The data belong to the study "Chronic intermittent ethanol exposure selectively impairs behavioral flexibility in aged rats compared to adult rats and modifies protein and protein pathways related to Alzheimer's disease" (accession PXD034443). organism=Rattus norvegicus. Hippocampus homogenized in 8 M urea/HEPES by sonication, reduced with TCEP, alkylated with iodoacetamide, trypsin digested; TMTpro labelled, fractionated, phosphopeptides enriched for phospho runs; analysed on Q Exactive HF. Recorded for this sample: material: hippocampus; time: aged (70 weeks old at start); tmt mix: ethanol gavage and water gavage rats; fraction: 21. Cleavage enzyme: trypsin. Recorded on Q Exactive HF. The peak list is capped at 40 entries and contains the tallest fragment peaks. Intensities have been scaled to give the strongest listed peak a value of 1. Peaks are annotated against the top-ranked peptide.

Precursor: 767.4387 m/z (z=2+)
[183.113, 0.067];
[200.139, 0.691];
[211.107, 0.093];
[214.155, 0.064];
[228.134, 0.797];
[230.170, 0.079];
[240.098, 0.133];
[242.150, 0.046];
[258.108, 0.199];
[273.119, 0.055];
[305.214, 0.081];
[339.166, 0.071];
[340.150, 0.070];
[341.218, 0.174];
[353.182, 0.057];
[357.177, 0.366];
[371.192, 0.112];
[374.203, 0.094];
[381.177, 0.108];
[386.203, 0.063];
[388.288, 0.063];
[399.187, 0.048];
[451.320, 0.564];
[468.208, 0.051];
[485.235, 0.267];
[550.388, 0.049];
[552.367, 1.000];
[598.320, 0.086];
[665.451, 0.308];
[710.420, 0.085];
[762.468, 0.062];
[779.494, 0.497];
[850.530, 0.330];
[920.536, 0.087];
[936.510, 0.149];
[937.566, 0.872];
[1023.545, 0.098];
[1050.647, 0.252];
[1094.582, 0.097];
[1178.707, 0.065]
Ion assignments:
b2 228.134
a2 200.139
y1 451.320
b3 341.218
y5 936.510
y6 1023.545
y7 1094.582
b2-17 211.107
y3 710.420
intact tag 305.214
y2 550.388
Top hit: NILVASPEC(cam)VK(tmtpro) (0.99)
PTMs: carbamidomethylation on C9 and a TMTpro tag on K11
Formula: C61[13C]7H117N15[15N]2O20S
Bond coverage: 8 of 10
Protein: Protein-tyrosine kinase 2-beta (Ptk2b, P70600)
Residues: 554-564
Protein's organism: Rattus norvegicus
Measured neutral mass: 1532.863 Da